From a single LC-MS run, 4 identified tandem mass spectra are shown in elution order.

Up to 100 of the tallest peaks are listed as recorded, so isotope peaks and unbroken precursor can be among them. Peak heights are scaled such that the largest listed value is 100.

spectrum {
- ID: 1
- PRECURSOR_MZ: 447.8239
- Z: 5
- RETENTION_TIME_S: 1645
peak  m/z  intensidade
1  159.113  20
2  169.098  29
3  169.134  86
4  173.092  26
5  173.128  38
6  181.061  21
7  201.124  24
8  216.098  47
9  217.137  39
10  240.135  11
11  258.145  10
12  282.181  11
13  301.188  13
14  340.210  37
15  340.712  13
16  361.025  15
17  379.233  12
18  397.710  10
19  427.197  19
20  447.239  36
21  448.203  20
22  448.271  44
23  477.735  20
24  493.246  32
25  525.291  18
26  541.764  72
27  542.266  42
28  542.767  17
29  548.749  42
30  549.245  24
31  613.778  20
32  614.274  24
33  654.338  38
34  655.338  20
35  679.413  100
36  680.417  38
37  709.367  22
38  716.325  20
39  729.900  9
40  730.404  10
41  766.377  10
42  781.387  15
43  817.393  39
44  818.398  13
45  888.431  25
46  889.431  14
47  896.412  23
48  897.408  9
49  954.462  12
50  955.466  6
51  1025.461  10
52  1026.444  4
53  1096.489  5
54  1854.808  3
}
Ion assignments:
- y(4), 525.291
- y(6), 817.393
- y(7), 888.431
- y(8)(2+), 493.246
- b(8), 954.462
- b(8)(2+), 477.735
- b(9)(2+), 541.764
- internal APA, 240.135
- b(9)(2+)+i, 542.266
- b(9)(2+)+2i, 542.767
- y(6)+i, 818.398
- y(7)+i, 889.431
- b(8)+i, 955.466
Suggested sequence: TSTLRHEEQPAPAYEVHNR
Confidence: 90%
Alternative assignments: none found

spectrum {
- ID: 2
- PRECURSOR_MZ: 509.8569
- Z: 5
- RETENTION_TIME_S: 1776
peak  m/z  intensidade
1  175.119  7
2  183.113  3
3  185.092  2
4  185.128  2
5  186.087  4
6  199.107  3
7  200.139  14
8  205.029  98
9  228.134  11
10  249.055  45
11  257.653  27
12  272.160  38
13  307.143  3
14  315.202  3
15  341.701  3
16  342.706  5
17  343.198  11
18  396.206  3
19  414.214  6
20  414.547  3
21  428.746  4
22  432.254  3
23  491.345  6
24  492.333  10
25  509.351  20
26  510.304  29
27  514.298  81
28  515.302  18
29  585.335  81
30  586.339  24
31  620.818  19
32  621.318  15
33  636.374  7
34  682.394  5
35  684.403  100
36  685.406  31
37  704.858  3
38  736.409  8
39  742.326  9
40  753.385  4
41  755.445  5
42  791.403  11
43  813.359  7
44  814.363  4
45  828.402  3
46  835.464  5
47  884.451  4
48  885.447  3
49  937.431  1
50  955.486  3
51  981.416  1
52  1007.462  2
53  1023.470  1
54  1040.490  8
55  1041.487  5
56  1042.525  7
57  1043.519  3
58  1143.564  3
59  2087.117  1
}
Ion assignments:
- y(3), 432.254
- y(5), 682.394
- y(5)(2+), 341.701
- y(7), 884.451
- y(8), 955.486
- y(9), 1042.525
- y(10), 1143.564
- y(11)(2+), 620.818
- y(11)(3+), 414.214
- y(13)(2+), 704.858
- y(14)(2+), 753.385
- b(2), 228.134
- b(8), 828.402
- b(10), 1040.490
- b(10)-NH3, 1023.470
- a(2), 200.139
- y(11)(3+)+i, 414.547
- y(11)(2+)+i, 621.318
- y(7)+i, 885.447
- b(10)+i, 1041.487
Suggested sequence: NLAPHHASPDPPAPTSASDLHREK
Confidence: 90%
Alternative assignments: none found

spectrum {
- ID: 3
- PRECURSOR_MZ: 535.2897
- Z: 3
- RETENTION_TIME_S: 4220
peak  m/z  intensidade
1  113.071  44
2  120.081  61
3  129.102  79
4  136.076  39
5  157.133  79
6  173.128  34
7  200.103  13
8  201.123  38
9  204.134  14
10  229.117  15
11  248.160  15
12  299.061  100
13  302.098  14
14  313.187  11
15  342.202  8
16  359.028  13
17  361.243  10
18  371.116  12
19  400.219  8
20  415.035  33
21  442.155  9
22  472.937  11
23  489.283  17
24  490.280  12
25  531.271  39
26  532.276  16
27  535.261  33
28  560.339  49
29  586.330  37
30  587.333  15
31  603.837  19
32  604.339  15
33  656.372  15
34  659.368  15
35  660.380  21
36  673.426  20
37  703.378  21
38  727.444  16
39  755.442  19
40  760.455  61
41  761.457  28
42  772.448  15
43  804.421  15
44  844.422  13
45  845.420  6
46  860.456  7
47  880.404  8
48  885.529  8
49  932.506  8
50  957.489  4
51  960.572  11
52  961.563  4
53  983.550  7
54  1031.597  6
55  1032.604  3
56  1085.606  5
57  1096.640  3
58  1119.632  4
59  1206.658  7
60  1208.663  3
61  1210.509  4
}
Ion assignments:
- y(2), 248.160
- y(3), 361.243
- y(5), 560.339
- y(6), 673.426
- y(7), 760.455
- y(9), 960.572
- y(10), 1031.597
- y(1)-H2O, 129.102
- y(12)-H2O(2+), 586.330
- a(2), 157.133
- internal DDA, 302.098
- internal LAQ, 313.187
- internal SLAQ, 400.219
- y(7)+i, 761.457
- y(10)+i, 1032.604
Suggested sequence: AIDDASASISLAQLTK
Confidence: 90%
Alternative assignments: none found
Another precursor seems to contribute: ILREGSVLDILKTPGFASPK/4 at m/z 536.06, with b(6) 656.372, y(7) 703.378, b(7) 755.442, y(8) 804.421, b(9) 983.550, b(10) 1096.640

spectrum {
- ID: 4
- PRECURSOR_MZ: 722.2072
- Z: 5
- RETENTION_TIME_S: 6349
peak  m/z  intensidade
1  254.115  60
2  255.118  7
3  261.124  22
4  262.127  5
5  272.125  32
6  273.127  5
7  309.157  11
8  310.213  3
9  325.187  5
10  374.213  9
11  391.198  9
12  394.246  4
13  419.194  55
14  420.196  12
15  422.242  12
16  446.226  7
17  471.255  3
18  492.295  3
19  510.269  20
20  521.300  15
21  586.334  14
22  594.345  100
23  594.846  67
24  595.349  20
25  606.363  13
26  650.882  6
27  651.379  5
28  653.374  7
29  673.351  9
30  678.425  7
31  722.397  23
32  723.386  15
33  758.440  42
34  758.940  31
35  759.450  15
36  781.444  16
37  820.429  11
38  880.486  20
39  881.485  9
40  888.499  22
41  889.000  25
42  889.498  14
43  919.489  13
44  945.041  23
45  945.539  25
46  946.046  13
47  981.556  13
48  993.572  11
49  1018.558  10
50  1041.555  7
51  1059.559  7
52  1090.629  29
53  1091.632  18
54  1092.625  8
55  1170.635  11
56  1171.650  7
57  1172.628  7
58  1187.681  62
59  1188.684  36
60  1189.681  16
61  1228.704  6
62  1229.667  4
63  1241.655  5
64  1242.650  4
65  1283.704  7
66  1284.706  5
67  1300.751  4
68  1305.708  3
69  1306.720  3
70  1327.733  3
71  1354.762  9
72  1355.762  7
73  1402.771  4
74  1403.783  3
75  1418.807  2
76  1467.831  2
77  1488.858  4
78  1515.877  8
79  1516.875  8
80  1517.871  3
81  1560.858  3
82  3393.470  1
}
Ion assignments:
- y(4), 510.269
- y(7), 880.486
- y(8), 993.572
- y(9), 1090.629
- y(10), 1187.681
- y(10)(2+), 594.345
- y(11), 1300.751
- y(11)(2+), 650.882
- y(13), 1560.858
- b(2), 272.125
- b(3), 419.194
- y(10)-NH3, 1170.635
- b(2)-H2O, 254.115
- a(3), 391.198
- internal PY, 261.124
- internal PPN, 309.157
- internal PNL, 325.187
- internal LPPN, 422.242
- internal PPNLLA, 606.363
- b(2)-H2O+i, 255.118
- internal PY+i, 262.127
- b(2)+i, 273.127
- b(3)+i, 420.196
- y(10)(2+)+i, 594.846
- y(10)(2+)+2i, 595.349
- y(11)(2+)+i, 651.379
- y(7)+i, 881.485
- y(9)+i, 1091.632
- y(10)+i, 1188.684
- y(10)+2i, 1189.681
Suggested sequence: [Acetyl]-TQFLPPNLLALFAPRDPIPYLPPLEKLPHEK
Confidence: 90%
Alternative assignments: none found

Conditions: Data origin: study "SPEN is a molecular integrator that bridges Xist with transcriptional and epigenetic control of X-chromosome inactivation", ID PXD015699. Sample from Mus musculus. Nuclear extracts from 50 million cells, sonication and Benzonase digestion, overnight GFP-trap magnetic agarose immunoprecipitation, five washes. The sample: material: nuclear extract; extract: GFP-trap immunoprecipitate. The proteins had been digested by trypsin. Mass spectrometer: Q Exactive HF-X. Fragmentation method: HCD.